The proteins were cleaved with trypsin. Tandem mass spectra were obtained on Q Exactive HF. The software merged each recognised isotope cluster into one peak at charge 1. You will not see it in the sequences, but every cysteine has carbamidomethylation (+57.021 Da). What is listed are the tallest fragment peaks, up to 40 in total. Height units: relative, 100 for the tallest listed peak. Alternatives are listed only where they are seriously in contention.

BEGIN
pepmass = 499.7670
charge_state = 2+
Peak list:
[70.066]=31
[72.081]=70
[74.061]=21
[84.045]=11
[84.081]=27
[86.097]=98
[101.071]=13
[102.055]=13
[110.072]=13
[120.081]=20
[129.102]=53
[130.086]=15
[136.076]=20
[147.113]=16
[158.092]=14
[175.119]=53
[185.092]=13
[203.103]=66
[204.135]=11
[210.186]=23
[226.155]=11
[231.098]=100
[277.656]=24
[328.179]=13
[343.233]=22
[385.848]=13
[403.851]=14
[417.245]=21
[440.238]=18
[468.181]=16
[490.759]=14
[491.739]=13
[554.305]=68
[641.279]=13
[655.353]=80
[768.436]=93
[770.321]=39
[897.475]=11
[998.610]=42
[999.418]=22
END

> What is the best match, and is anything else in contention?
TELTHIER - 99%

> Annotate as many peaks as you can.
74.06 a1
84.05 E-H2O immonium
86.10 L/I immonium
102.06 E immonium
110.07 H immonium
158.09 y1-NH3
175.12 y1
203.10 a2
231.10 b2
277.66 y4^2
328.18 y5^2
417.25 y3
440.24 y7-H2O^2
490.76 precursor-H2O^2
554.31 y4
655.35 y5
768.44 y6
897.48 y7

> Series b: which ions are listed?
b2.